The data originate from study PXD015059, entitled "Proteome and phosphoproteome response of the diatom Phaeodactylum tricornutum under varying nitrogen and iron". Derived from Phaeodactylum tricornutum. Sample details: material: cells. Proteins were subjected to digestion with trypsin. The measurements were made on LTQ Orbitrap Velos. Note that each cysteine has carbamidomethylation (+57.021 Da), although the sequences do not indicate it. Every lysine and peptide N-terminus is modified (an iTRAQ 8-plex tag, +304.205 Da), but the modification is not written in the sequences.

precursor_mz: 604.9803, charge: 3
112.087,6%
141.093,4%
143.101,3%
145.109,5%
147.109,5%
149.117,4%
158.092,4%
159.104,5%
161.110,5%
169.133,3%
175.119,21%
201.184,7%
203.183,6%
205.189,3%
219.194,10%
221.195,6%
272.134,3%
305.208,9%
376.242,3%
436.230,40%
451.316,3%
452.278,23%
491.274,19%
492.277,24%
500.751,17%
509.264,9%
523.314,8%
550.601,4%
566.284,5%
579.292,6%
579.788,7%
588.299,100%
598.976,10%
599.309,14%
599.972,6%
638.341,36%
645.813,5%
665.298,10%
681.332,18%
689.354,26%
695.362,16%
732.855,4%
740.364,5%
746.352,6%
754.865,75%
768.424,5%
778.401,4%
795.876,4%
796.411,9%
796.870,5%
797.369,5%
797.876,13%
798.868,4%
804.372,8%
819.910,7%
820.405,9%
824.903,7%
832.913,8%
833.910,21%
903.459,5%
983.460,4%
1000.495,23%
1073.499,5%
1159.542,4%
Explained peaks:
175.119	y1
436.230	y3
665.298	y5
509.264	y8++
588.299	y10++
645.813	y11++
681.332	y12++
452.278	b1
523.314	b2
638.341	b3
695.362	b4
796.411	b5
689.354	b10++
819.910	b12++
158.092	y1-NH3
272.134	y2-NH3
804.372	y6-NH3
1000.495	y8-NH3
500.751	y8-NH3++
579.292	y10-H2O++
579.788	y10-NH3++
778.401	b5-H2O
598.976	p-H2O+++
599.309	p-NH3+++
112.087	imm. R-NH3
820.405	b12++ isotope
Proposed sequence: FADGTPVRNDFNR (very high)
Elemental formula: C72[13C]7H121N24[15N]O24 | From protein: Aminotransferase class I/classII large domain-containing protein (PHATRDRAFT_22909, B7G959) | Location: 305-317 | Taxon: Phaeodactylum tricornutum | Observed mass: 1811.919 Da | Residues the ladder does not order: P6-R8, N9-D10, F11-N12